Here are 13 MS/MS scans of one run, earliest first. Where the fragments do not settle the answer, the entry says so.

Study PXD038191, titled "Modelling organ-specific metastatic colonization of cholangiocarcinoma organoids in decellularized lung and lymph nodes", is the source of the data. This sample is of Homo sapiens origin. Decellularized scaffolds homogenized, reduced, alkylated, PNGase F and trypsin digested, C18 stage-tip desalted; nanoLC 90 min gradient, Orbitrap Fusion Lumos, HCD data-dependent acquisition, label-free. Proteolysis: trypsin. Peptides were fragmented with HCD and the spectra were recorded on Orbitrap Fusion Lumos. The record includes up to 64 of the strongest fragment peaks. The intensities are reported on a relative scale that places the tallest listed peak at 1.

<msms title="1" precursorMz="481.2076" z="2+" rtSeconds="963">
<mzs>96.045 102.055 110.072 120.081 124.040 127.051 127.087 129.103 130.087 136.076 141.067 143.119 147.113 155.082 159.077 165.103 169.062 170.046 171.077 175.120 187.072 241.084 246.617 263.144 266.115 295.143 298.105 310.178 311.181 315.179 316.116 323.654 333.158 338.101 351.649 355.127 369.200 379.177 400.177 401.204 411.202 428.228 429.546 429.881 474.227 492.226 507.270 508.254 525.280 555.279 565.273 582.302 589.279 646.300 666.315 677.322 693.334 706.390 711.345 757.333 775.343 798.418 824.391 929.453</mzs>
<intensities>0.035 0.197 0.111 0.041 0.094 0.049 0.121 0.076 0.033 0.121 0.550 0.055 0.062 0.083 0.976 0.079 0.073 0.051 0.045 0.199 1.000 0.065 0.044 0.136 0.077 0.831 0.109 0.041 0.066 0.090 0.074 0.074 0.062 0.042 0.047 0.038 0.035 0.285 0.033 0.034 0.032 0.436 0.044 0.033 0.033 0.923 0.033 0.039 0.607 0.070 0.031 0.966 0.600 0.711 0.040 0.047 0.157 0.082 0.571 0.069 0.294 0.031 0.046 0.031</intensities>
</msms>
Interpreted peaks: [(175.12, "y1 +R"), (379.18, "y3 +GM(+15.99)"), (492.23, "y4 +P(+15.99)"), (246.62, "y4++"), (589.28, "y5 +P"), (295.14, "y5++"), (646.30, "y6 +G"), (323.65, "y6++"), (775.34, "y7 +E"), (187.07, "b2 +GE"), (316.12, "b3 +E"), (315.18, "y3-CH4SO"), (428.23, "y4-CH4SO"), (525.28, "y5-CH4SO"), (263.14, "y5-CH4SO++"), (582.30, "y6-CH4SO"), (711.35, "y7-CH4SO"), (757.33, "y7-H2O"), (169.06, "b2-H2O"), (298.11, "b3-H2O"), (355.13, "b4-H2O"), (159.08, "a2"), (127.09, "internal GP-CO"), (155.08, "internal GP"), (171.08, "internal P(+15.99)G"), (102.06, "E immonium")]
Best match: GEEGPP(+15.99)GM(+15.99)R
Probability correct: 0.75
Alternatives: none
Neutral mass: 960.401 Da

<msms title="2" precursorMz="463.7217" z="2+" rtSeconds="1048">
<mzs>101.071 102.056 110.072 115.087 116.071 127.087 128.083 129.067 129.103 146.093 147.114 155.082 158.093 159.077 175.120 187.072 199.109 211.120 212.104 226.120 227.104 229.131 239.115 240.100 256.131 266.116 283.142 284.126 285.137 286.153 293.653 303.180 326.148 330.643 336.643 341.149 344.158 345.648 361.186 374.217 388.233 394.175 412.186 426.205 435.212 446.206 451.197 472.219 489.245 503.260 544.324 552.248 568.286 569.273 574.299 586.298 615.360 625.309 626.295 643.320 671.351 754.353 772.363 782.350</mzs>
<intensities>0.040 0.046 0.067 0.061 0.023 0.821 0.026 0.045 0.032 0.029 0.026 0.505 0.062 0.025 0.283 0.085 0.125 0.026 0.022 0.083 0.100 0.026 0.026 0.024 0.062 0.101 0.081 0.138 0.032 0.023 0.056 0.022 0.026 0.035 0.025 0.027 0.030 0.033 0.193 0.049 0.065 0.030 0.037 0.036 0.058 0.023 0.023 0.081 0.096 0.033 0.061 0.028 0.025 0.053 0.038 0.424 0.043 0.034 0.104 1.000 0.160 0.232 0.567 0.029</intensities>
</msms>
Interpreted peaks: [(175.12, "y1 +R"), (361.19, "y3 +GQ(+0.98)"), (489.25, "y4 +Q"), (586.30, "y5 +P"), (293.65, "y5++"), (643.32, "y6 +G"), (772.36, "y7 +E"), (435.21, "y8++ +P"), (155.08, "b2 +GP"), (284.13, "b3 +E"), (341.15, "b4 +G"), (158.09, "y1-NH3"), (286.15, "y2-H2O"), (344.16, "y3-NH3"), (472.22, "y4-NH3"), (569.27, "y5-NH3"), (285.14, "y5-NH3++"), (626.30, "y6-NH3"), (754.35, "y7-H2O"), (426.21, "y8-H2O++"), (266.12, "b3-H2O"), (127.09, "a2"), (256.13, "a3"), (159.08, "internal EG-CO"), (187.07, "internal EG"), (199.11, "internal PE-CO"), (226.12, "internal PQ"), (227.10, "internal PE"), (283.14, "internal GPQ"), (412.19, "internal EGPQ"), (101.07, "Q immonium"), (102.06, "E immonium")]
Best match: GPEGPQGQ(+0.98)R
Probability correct: 0.60
Alternatives: none
Neutral mass: 925.429 Da

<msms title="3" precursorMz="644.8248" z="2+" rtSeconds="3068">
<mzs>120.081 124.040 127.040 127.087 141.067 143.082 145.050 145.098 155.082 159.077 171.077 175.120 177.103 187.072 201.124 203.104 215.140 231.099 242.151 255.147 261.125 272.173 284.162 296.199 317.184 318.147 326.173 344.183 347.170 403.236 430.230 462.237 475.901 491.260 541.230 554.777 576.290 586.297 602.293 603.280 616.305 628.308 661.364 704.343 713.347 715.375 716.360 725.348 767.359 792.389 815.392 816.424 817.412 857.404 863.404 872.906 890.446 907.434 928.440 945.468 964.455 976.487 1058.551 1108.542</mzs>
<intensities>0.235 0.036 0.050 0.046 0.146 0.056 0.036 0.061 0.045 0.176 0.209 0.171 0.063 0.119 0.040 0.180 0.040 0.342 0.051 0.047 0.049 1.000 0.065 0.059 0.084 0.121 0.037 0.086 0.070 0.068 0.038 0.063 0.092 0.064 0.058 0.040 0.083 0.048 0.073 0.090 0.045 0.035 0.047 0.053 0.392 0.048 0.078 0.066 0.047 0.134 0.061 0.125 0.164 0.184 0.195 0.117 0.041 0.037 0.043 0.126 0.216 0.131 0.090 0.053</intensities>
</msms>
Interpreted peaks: [(175.12, "y1 +R"), (272.17, "y2 +P"), (603.28, "y5 +TN(+0.98)D"), (716.36, "y6 +I"), (817.41, "y7 +T"), (945.47, "y8 +Q"), (1058.55, "y9 +L"), (231.10, "b2 +TE"), (344.18, "b3 +L"), (255.15, "y2-NH3"), (928.44, "y8-NH3"), (326.17, "b3-H2O"), (203.10, "a2")]
Best match: TELQTITN(+0.98)DPR
Probability correct: 0.70
Alternatives: TELQ(+0.98)TITNDPR [0.15]
These differ only in where the modification sits.
Neutral mass: 1287.635 Da

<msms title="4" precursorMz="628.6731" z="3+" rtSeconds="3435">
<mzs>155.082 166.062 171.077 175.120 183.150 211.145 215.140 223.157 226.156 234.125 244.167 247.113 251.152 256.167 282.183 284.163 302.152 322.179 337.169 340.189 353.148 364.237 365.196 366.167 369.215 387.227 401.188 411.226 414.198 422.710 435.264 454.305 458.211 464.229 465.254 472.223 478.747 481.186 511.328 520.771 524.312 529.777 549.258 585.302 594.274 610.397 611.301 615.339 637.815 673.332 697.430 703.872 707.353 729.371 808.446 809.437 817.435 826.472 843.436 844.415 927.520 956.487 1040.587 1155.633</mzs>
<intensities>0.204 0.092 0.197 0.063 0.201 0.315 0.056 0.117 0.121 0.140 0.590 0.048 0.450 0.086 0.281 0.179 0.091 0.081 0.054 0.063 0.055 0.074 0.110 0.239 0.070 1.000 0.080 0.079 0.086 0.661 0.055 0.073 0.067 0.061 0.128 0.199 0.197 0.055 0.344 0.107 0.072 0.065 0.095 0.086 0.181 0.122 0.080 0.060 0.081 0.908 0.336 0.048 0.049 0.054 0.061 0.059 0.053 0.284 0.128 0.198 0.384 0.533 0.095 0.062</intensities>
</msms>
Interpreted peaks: [(244.17, "y2 +PK"), (454.31, "y4 +PL"), (511.33, "y5 +G"), (256.17, "y5++"), (610.40, "y6 +V"), (697.43, "y7 +S"), (826.47, "y8 +E"), (927.52, "y9 +T"), (1155.63, "y11 +N(+0.98)L"), (703.87, "y13++ +HN"), (817.44, "y15++ +IN"), (251.15, "b2 +LH"), (364.24, "b3 +I"), (615.34, "b5 +NH"), (365.20, "b6++ +N"), (844.42, "b7 +N(+0.98)"), (422.71, "b7++"), (529.78, "b9++ +LT"), (637.82, "b11++ +ES"), (226.16, "y2-H2O"), (414.20, "b7-NH3++"), (520.77, "b9-H2O++"), (707.35, "b13-NH3++"), (223.16, "a2"), (155.08, "internal GP"), (183.15, "internal PL-CO"), (211.15, "internal PL"), (215.14, "internal LT"), (481.19, "internal NHNN(+0.98)")]
Best match: LHINHNN(+0.98)LTESVGPLPK
Probability correct: 0.98
Alternatives: none
Molecular formula: C83H134N24O26
Precursor error: +3.9 ppm
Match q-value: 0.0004
Neutral mass: 1882.997 Da
Stretches of unproven order: L1-H2, P14-L15, P16-K17

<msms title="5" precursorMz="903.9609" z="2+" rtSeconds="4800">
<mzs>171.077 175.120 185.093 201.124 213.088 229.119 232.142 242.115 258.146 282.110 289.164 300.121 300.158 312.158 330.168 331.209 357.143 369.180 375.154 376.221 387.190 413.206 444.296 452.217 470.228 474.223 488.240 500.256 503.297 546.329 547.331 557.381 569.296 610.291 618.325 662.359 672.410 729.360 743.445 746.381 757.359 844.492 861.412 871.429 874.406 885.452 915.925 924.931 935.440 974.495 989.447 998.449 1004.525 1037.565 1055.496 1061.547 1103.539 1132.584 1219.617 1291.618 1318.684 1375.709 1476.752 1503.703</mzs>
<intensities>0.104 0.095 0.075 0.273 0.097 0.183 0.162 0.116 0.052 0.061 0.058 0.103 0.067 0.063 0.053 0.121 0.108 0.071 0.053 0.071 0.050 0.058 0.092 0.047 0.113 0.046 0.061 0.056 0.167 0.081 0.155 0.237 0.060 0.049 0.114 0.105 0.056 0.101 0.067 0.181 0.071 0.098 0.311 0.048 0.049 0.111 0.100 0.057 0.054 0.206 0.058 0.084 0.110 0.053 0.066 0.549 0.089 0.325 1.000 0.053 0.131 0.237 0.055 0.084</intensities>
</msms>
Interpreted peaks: [(175.12, "y1 +R"), (232.14, "y2 +G"), (331.21, "y3 +V"), (444.30, "y4 +L"), (557.38, "y5 +L"), (672.41, "y6 +D"), (743.45, "y7 +A"), (844.49, "y8 +T"), (1004.53, "y9 +C(+57.02)"), (1061.55, "y10 +G"), (1132.58, "y11 +A"), (1219.62, "y12 +S"), (1318.68, "y13 +V"), (1375.71, "y14 +G"), (1476.75, "y15 +T"), (229.12, "b2 +LN(+0.98)"), (330.17, "b3 +T"), (488.24, "b5 +TG"), (312.16, "b3-H2O"), (413.21, "b4-H2O"), (470.23, "b5-H2O"), (569.30, "b6-H2O"), (201.12, "a2"), (258.15, "internal TGV"), (300.16, "internal ADL"), (375.15, "internal N(+0.98)TTG")]
Best match: LN(+0.98)TTGVSAGC(+57.02)TADLLVGR picked at isotope +1
Probability correct: 0.90
Alternatives: none
Molecular formula: C74H128N22O28S
Neutral mass: 1805.907 Da (M+1 peak)
Stretches of unproven order: L1-N2

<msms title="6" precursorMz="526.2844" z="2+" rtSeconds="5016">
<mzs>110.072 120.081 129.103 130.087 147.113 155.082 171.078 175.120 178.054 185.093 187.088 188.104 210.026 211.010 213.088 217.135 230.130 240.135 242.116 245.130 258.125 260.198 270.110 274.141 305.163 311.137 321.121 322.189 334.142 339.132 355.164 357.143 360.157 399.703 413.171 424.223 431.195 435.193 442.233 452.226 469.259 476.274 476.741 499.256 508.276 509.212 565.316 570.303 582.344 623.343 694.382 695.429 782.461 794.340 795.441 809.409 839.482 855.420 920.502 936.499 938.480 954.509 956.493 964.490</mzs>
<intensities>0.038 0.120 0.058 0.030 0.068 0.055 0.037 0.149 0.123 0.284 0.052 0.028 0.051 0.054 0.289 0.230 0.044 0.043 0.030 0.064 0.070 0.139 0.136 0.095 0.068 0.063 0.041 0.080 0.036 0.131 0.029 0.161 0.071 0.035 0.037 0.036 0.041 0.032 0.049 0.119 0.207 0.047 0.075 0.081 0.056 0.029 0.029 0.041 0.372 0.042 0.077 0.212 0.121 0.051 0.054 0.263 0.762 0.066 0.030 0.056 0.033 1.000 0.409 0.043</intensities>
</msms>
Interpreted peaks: [(175.12, "y1 +R"), (322.19, "y2 +F"), (469.26, "y3 +F"), (582.34, "y4 +I"), (695.43, "y5 +I"), (782.46, "y6 +S"), (839.48, "y7 +G"), (954.51, "y8 +D"), (213.09, "b2 +PD"), (270.11, "b3 +G"), (357.14, "b4 +S"), (305.16, "y2-NH3"), (565.32, "y4-NH3"), (936.50, "y8-H2O"), (339.13, "b4-H2O"), (185.09, "a2"), (242.12, "a3"), (120.08, "F immonium")]
Best match: PDGSIIFFR
Probability correct: 0.99
Alternatives: none
Molecular formula: C50H74N12O13
Precursor error: +4.2 ppm
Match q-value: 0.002
Neutral mass: 1050.554 Da
Stretches of unproven order: none

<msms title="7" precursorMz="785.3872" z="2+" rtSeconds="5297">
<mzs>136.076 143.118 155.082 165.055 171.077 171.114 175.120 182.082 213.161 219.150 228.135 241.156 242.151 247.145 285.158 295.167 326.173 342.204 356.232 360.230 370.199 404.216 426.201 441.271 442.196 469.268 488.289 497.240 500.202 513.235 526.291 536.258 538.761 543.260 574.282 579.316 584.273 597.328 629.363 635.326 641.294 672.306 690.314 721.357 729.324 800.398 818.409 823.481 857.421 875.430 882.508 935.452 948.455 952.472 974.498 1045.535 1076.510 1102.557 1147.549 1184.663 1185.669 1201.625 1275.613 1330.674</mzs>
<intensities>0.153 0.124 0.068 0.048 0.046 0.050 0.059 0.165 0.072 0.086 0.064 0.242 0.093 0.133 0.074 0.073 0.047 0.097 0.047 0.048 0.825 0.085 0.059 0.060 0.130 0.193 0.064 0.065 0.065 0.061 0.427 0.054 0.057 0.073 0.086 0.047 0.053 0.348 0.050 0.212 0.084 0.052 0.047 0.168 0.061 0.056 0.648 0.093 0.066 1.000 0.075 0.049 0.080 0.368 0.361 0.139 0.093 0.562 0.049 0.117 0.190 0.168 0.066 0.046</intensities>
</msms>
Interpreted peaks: [(182.08, "y1 +Y"), (295.17, "y2 +L"), (935.45, "y9"), (247.15, "b2 +VF"), (360.23, "b3 +L"), (488.29, "b4 +Q"), (635.33, "b5 +M(+15.99)"), (948.46, "b8 +PSE"), (1076.51, "b9 +Q"), (1147.55, "b10 +A"), (1275.61, "b12 +AG"), (219.15, "a2"), (136.08, "Y immonium")]
Best match: VFLQM(+15.99)PSEQAAGLY
Probability correct: 0.90
Alternatives: none
Molecular formula: C71H108N16O22S
Precursor error: +3.4 ppm
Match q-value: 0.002
Neutral mass: 1568.760 Da
Stretches of unproven order: V1-F2, P6-E8, A11-G12

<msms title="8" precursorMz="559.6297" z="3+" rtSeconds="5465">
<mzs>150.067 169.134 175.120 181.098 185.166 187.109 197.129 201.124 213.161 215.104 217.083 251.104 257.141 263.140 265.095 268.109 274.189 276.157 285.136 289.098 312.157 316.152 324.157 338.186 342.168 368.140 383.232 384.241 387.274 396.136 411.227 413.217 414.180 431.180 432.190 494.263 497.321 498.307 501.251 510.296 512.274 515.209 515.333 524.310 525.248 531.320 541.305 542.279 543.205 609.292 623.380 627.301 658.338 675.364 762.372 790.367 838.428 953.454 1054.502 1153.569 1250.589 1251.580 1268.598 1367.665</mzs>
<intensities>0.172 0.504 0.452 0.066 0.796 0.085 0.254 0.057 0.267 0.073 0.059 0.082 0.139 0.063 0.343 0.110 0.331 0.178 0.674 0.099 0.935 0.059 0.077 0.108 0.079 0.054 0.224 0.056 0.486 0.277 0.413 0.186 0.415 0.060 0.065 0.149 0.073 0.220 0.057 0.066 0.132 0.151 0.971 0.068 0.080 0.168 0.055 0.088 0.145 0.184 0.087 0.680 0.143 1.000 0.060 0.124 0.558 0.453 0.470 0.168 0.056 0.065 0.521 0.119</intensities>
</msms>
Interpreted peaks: [(175.12, "y1 +R"), (274.19, "y2 +V"), (387.27, "y3 +L"), (515.33, "y4 +Q"), (675.36, "y5 +C(+57.02)"), (338.19, "y5++"), (838.43, "y6 +Y"), (953.45, "y7 +D"), (1054.50, "y8 +T"), (1153.57, "y9 +V"), (1268.60, "y10 +N(+0.98)"), (1367.67, "y11 +V"), (213.16, "b2 +VL"), (524.31, "b5 +PVN(+0.98)"), (623.38, "b6 +V"), (497.32, "y4-H2O"), (498.31, "y4-NH3"), (658.34, "y5-NH3"), (1250.59, "y10-H2O"), (1251.58, "y10-NH3"), (185.17, "a2"), (169.13, "internal PV-CO"), (187.11, "internal VN(+0.98)-CO"), (197.13, "internal PV"), (201.12, "internal VT"), (215.10, "internal VN(+0.98)"), (217.08, "internal TD"), (289.10, "internal C(+57.02)Q"), (312.16, "internal PVN(+0.98)"), (316.15, "internal N(+0.98)VT"), (411.23, "internal PVN(+0.98)V"), (431.18, "internal N(+0.98)VTD"), (501.25, "internal C(+57.02)QLV"), (512.27, "internal PVN(+0.98)VT"), (627.30, "internal PVN(+0.98)VTD")]
Best match: VLPVN(+0.98)VTDYC(+57.02)QLVR
Probability correct: 0.95
Alternatives: none
Molecular formula: C74H121N19O23S
Precursor error: +4.1 ppm
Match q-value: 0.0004
Neutral mass: 1675.867 Da
Stretches of unproven order: V1-L2

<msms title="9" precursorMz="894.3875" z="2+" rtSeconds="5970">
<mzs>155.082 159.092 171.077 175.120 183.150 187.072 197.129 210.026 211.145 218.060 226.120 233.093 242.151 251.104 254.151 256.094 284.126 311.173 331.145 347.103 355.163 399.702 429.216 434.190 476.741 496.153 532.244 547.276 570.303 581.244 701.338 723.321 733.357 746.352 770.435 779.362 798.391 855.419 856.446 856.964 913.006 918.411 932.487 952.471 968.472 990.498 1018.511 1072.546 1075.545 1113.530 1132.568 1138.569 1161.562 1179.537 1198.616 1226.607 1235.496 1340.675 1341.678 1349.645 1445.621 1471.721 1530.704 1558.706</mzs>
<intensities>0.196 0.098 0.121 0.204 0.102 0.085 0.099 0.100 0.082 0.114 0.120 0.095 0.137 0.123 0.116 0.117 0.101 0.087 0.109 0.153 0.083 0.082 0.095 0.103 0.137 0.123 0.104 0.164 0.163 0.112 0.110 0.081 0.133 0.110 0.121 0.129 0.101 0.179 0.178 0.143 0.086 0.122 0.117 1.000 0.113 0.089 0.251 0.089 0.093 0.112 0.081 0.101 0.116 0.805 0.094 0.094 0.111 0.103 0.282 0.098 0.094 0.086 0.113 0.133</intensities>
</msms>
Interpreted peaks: [(434.19, "y4"), (547.28, "y5 +L"), (733.36, "y6 +W"), (1179.54, "y10"), (1349.65, "y12 +GL"), (496.15, "b4"), (251.10, "a2"), (159.09, "W immonium")]
Best match: N(+0.98)YC(+57.02)GLPGEYWLGN(+0.98)DK
Probability correct: 0.85
Alternatives: none
Molecular formula: C80H110N18O27S
Precursor error: +5.4 ppm
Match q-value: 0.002
Neutral mass: 1786.760 Da
Stretches of unproven order: N1-C3, P6-Y9, G12-K15

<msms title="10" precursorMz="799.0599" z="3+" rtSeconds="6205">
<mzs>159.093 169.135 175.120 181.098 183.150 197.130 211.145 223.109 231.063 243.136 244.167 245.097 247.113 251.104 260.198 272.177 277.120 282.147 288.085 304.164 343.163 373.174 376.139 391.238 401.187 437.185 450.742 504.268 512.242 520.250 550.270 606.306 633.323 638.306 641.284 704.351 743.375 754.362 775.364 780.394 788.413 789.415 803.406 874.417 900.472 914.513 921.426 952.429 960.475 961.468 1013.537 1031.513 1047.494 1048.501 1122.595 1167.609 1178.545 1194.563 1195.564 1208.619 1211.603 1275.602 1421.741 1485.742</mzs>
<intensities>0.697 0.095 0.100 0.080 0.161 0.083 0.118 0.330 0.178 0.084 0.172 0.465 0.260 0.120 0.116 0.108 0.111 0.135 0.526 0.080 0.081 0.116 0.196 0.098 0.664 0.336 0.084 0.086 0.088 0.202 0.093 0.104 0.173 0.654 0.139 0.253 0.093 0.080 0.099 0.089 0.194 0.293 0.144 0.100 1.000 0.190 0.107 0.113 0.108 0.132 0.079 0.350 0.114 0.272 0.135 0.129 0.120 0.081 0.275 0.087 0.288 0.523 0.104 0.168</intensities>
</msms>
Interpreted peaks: [(260.20, "y2 +IK"), (504.27, "y4 +DE"), (704.35, "y6 +AE"), (900.47, "y8 +PV"), (450.74, "y8++"), (1031.51, "y9 +M"), (1178.55, "y10 +M(+15.99)"), (1275.60, "y11 +P"), (638.31, "y11++"), (1485.74, "y13 +PL"), (743.38, "y13++"), (251.10, "b2 +SY"), (437.19, "b3 +W"), (550.27, "b4 +L"), (1211.60, "y11-CH4SO"), (606.31, "y11-CH4SO++"), (1421.74, "y13-CH4SO"), (223.11, "a2"), (169.14, "internal PV-CO"), (183.15, "internal PL-CO"), (197.13, "internal PV"), (211.15, "internal PL"), (243.14, "internal EI"), (245.10, "internal PM(+15.99)"), (376.14, "internal PM(+15.99)M"), (641.28, "internal PVAEDE"), (159.09, "W immonium")]
Best match: SYWLSTTAPLPM(+15.99)MPVAEDEIK
Probability correct: 0.85
Alternatives: SYWLSTTAPLPMM(+15.99)PVAEDEIK [0.10]; SYWLSTTAPLP(+15.99)MMPVAEDEIK [0.05]
These differ only in where the modification sits.
Molecular formula: C108H167N23O34S2
Precursor error: +3.8 ppm
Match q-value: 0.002
Neutral mass: 2394.158 Da
Stretches of unproven order: S1-Y2, S5-A8, P9-L10, P14-V15, A16-E17, D18-E19, I20-K21

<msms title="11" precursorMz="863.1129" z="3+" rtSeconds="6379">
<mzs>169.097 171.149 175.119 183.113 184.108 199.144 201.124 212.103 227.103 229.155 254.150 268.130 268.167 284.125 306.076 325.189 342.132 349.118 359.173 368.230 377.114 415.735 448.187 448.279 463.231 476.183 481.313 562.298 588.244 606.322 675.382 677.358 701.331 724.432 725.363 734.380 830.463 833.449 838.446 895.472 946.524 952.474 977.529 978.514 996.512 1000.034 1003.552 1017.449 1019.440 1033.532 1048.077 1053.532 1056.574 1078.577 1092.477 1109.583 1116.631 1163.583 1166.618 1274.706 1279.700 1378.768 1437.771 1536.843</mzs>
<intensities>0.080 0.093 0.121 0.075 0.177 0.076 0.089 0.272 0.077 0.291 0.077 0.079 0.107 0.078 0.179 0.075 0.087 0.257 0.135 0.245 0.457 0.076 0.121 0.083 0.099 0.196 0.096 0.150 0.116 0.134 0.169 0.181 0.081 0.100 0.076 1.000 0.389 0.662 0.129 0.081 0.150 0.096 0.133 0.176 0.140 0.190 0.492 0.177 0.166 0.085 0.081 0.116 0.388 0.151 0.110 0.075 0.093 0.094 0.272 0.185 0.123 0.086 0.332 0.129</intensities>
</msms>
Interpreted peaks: [(175.12, "y1 +R"), (606.32, "y5"), (677.36, "y6 +A"), (734.38, "y7 +G"), (833.45, "y8 +V"), (946.52, "y9 +I"), (1003.55, "y10 +G"), (1116.63, "y11 +L"), (1274.71, "y13 +GT"), (1437.77, "y14 +Y"), (1536.84, "y15 +V"), (1000.03, "y19++"), (1056.57, "y20++ +L"), (306.08, "b3 +GC(+47.98)P"), (377.11, "b4 +A"), (476.18, "b5 +V"), (349.12, "a4"), (448.19, "a5"), (169.10, "internal PA"), (268.17, "internal PAV"), (463.23, "internal PIDH"), (562.30, "internal PIDHV"), (725.36, "internal PIDHVY")]
Best match: GC(+47.98)PAVLPIDHVYGTLGIVGATTTQR
Probability correct: 0.85
Alternatives: none
Molecular formula: C112H183N31O37S
Precursor error: +2.2 ppm
Neutral mass: 2586.317 Da
Stretches of unproven order: G1-P3, P7-H10, G13-T14, T21-Q24

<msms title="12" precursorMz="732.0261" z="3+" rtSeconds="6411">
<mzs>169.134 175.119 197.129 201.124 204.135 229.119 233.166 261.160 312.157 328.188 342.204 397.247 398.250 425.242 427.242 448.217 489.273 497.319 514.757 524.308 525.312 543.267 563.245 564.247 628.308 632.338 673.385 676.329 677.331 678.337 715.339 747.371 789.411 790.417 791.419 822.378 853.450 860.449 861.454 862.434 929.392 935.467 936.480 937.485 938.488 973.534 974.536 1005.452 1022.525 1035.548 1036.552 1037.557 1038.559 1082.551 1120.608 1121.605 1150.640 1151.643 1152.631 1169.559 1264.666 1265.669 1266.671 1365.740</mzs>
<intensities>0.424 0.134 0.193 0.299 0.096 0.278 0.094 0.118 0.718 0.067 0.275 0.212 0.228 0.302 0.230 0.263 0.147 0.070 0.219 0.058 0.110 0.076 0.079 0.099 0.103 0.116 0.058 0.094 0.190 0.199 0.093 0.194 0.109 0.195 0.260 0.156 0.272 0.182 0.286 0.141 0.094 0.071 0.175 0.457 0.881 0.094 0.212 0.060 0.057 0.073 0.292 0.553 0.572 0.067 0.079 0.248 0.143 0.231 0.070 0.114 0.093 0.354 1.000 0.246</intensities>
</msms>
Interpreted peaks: [(204.14, "y2 +GK"), (853.45, "y7"), (1265.67, "y11"), (929.39, "b10")]
Best match: ALDGPADSSDLADLPYIEFGK
Probability correct: 0.40
Alternatives: none
Neutral mass: 2193.056 Da

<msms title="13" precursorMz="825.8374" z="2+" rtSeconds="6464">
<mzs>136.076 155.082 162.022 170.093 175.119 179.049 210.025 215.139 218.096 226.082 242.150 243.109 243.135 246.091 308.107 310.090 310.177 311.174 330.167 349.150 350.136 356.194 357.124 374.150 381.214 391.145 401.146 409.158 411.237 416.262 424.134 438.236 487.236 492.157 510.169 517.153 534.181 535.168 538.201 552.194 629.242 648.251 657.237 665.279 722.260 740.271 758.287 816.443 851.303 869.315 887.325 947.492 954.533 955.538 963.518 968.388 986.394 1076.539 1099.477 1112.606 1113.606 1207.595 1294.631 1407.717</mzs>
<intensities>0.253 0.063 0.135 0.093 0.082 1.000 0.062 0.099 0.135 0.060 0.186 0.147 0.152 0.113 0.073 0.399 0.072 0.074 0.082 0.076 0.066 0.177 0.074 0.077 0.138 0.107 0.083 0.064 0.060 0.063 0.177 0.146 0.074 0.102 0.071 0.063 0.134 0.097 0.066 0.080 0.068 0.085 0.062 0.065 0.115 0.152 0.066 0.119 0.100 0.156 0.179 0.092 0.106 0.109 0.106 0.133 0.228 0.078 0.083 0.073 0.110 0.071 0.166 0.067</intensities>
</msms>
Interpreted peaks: [(179.05, "y1 +C(+57.02)"), (310.09, "y2 +M"), (424.13, "y3 +N"), (552.19, "y4 +Q"), (665.28, "y5 +L"), (350.14, "b3 +EGY"), (510.17, "b4 +C(+57.02)"), (657.24, "b5 +F"), (758.29, "b6 +T"), (887.33, "b7 +E"), (986.39, "b8 +V"), (1099.48, "b9 +L"), (534.18, "y4-H2O"), (535.17, "y4-NH3"), (648.25, "y5-NH3"), (492.16, "b4-H2O"), (740.27, "b6-H2O"), (869.32, "b7-H2O"), (968.39, "b8-H2O"), (629.24, "a5"), (218.10, "internal NM-CO"), (242.15, "internal LQ"), (243.11, "internal QN"), (246.09, "internal NM"), (308.11, "internal C(+57.02)F"), (330.17, "internal TEV"), (356.19, "internal LQN"), (374.15, "internal QNM"), (391.15, "internal C(+57.02)FT-H2O"), (409.16, "internal C(+57.02)FT"), (487.24, "internal LQNM"), (538.20, "internal C(+57.02)FTE"), (136.08, "Y immonium")]
Best match: EGYC(+57.02)FTEVLQNMC(+57.02)
Probability correct: 0.99
Alternatives: none
Molecular formula: C69H103N17O24S3
Precursor error: +4.8 ppm
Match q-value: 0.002
Neutral mass: 1649.660 Da
Stretches of unproven order: E1-Y3